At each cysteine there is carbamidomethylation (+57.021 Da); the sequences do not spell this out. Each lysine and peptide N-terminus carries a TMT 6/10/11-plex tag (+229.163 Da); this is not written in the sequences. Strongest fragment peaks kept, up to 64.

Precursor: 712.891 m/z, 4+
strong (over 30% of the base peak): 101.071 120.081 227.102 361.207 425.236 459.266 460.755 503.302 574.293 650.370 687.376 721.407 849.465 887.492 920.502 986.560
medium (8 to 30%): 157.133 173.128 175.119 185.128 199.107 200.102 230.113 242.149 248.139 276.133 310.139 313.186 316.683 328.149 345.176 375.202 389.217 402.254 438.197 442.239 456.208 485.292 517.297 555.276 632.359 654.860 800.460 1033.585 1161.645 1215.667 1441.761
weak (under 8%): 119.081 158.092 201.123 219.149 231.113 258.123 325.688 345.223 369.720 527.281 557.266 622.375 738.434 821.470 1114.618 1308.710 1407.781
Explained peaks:
y1 +R: 175.119
y3 +GL: 345.223
y4 +N: 459.266
y5 +D: 574.293
y6 +L: 687.376
y7 +L: 800.460
y8 +S: 887.492
y9 +V: 986.560
y10 +Q: 1114.618
y11 +T: 1215.667
y13 +PE: 1441.761
b2 +TA: 402.254
b3 +T: 503.302
b4 +F: 650.370
b5 +A: 721.407
b6 +Q: 849.465
b7 +A: 920.502
b8 +L: 1033.585
b9 +Q: 1161.645
b10 +F: 1308.710
b11 +V: 1407.781
y1-NH3: 158.092
y4-NH3: 442.239
y5-NH3: 557.266
b3-H2O: 485.292
b4-H2O: 632.359
a4: 622.375
a6: 821.470
int AL-CO: 157.133
int SL-CO: 173.128
int AL: 185.128
int PE-CO: 199.107
int AQ: 200.102
int SL: 201.123
int PE: 227.102
int TQ: 230.113
int LQ: 242.149
int QF-CO: 248.139
int QF: 276.133
int PET-H2O: 310.139
int QAL: 313.186
int PET: 328.149
int QFV: 375.202
int LQF: 389.217
int PETQ: 456.208
int PETQV: 555.276
immonium Q: 101.071
immonium F: 120.081
Likeliest peptide: TATFAQALQFVPETQVSLLDNGLR
Match probability: 99%
Modifications: only the fixed ones; Monoisotopic mass: 2847.5333 Da; Bonds covered: 20 of 23; Source protein: Cytochrome b-c1 complex subunit 1, mitochondrial (UQCRC1, P31930); Position in protein: 35-58; Organism: Homo sapiens; Measured neutral mass: 2847.535 Da; Peptide ends: one end was not made by the enzyme; Residues whose order the peaks leave open: T1-A2, P12-E13, G22-L23

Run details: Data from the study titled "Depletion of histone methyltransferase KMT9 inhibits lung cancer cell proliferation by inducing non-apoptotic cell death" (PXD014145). Sample origin: Homo sapiens. The sample: strain: A549; material: cells; time: 3 days after transfection; medium: DMEM with 10% fetal calf serum; mixed conditions: siControl and siKMT9alpha knock-down, 4 replicates each. Protein cleavage by trypsin. Spectra were recorded on Q Exactive using HCD fragmentation.